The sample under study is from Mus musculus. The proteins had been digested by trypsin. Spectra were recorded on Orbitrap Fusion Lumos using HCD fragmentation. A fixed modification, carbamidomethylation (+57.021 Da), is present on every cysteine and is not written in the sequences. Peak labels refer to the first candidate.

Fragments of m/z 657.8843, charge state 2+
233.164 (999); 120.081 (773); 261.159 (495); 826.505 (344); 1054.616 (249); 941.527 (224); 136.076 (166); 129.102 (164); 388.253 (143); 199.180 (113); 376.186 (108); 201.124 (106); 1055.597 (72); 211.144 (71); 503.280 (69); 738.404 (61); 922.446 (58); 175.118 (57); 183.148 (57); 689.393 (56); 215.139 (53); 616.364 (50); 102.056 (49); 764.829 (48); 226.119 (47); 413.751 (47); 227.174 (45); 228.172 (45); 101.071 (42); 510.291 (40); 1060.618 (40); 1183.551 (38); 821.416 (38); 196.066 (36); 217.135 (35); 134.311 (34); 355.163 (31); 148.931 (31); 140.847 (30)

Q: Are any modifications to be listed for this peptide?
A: None to report.

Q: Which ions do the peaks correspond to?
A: 388.253 [y4], 503.280 [y5], 616.364 [y6], 826.505 [y8], 413.751 [y8++], 941.527 [y9], 1054.616 [y10], 261.159 [b2], 129.102 [y1-H2O], 233.164 [a2], 183.148 [internal PL-CO], 199.180 [internal LL-CO], 211.144 [internal PL], 227.174 [internal LL], 376.186 [internal FLD], 510.291 [internal PLLDA], 120.081 [Imm-F]

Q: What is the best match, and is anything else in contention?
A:
- IFLDPLLDALGK (confidence 99%)

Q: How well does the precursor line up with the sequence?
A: Computed m/z 657.8870, giving -4.1 ppm error.

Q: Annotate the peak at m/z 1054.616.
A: That peak, m/z 1054.616, is y10: the last 10 residues (LDPLLDALGK), charge 1+.